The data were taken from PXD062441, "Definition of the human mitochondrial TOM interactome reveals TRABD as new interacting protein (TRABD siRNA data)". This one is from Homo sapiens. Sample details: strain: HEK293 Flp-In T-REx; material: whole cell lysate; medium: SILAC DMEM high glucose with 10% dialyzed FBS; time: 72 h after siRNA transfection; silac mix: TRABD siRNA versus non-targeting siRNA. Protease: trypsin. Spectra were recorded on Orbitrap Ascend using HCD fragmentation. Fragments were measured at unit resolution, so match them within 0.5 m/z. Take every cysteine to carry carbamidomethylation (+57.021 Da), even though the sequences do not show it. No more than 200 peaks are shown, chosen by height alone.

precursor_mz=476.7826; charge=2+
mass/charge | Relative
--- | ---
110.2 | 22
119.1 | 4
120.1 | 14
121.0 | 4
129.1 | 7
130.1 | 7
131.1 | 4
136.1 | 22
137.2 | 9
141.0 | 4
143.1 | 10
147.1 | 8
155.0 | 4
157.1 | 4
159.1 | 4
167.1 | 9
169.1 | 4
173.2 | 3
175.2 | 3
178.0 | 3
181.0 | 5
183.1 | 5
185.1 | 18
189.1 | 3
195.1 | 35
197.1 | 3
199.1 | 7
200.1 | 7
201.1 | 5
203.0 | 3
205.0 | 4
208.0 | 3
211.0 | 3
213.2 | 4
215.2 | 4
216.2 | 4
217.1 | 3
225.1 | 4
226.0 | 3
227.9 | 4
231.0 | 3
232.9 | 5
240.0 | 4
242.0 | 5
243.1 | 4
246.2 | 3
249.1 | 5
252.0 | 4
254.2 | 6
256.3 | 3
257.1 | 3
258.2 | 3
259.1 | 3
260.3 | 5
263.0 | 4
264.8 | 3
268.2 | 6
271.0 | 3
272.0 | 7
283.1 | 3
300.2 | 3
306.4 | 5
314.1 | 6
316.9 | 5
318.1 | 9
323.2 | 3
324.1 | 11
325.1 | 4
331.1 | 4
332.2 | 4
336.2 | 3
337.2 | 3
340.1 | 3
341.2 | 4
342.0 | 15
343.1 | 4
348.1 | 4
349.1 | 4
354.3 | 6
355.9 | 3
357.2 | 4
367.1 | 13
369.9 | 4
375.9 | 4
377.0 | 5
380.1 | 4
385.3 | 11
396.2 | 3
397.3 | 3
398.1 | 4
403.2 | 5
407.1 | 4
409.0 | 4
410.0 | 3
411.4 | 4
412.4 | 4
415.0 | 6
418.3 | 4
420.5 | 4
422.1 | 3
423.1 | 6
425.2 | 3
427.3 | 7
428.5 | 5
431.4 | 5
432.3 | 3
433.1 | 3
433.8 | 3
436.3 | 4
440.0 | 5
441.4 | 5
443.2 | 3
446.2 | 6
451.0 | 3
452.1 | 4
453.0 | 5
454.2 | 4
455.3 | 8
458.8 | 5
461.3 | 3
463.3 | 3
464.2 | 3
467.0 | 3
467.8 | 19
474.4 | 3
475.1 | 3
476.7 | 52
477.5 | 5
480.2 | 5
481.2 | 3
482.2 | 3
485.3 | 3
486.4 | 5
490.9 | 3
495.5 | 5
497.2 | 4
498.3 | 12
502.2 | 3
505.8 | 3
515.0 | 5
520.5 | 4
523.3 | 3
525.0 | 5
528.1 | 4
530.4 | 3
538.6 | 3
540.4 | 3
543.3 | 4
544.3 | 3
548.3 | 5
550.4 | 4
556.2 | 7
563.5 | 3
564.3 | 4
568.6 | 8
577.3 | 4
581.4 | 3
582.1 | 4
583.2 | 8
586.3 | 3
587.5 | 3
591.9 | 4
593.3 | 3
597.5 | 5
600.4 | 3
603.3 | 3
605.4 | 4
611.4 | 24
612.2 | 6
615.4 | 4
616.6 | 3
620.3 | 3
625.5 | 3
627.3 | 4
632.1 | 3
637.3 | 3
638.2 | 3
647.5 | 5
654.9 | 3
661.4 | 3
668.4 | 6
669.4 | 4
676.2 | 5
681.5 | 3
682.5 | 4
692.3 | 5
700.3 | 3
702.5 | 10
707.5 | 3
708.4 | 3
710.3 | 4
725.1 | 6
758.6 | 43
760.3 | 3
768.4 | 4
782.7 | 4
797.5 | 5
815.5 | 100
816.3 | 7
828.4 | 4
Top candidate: HGFLILSR[Label:13C(6)15N(4)], 99%
Theoretical neutral mass: 951.5530 Da; Error: -2.4 ppm; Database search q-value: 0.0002; Observed mass: 951.551 Da; Stretches of unproven order: none
Ions assigned:
120.1,imm F
167.1,a2 or y1-H2O
185.1,y1
195.1,b2
324.1,b3-H2O
342.0,b3
367.1,y3-H2O
385.3,y3
455.3,b4
467.8,p-H2O++
498.3,y4
611.4,y5
612.2,y5 M+1
681.5,b6
758.6,y6
815.5,y7
816.3,y7 M+1